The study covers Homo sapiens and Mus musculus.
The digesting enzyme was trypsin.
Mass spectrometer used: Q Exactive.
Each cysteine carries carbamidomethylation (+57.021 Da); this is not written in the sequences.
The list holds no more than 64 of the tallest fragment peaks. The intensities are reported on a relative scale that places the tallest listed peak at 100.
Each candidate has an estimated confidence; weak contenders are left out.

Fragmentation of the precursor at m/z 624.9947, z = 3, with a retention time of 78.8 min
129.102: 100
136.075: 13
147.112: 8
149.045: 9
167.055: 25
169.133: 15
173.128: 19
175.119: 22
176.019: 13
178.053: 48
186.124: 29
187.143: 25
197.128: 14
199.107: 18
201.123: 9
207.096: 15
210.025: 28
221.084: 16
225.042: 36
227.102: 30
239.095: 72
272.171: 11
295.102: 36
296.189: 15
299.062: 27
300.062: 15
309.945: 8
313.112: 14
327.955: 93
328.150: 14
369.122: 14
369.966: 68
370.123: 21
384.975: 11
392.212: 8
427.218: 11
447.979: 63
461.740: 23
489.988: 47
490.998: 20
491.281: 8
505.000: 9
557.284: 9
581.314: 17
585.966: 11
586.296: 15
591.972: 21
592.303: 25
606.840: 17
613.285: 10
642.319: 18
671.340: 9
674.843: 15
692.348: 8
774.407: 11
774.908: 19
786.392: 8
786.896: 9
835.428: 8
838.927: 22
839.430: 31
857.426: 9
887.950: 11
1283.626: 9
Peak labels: {"207.096": "y2 +TS", "392.212": "y4 +GK", "491.281": "y5 +V", "581.314": "y11^2", "774.407": "y15^2", "838.927": "y16^2 +E", "591.972": "y17^3 +P", "197.128": "b2 +VP", "427.218": "b4 +ET", "461.740": "b9-NH3^2", "169.133": "a2", "592.303": "y17^3 13C", "774.908": "y15^2 13C", "839.430": "y16^2 13C"}
Putative peptide: VPETVADARQSIDVGKTS
Certainty: probable
Other candidates: none
Elemental formula: C78H133N23O30
Monoisotopic mass: 1871.9589 Da
Error: +1.8 ppm
Backbone bonds with an ion: 8 of 17
Taxon: Homo sapiens
Observed mass: 1871.962 Da
Stretches of unproven order: V5-D7, A8-D13, G15-K16, T17-S18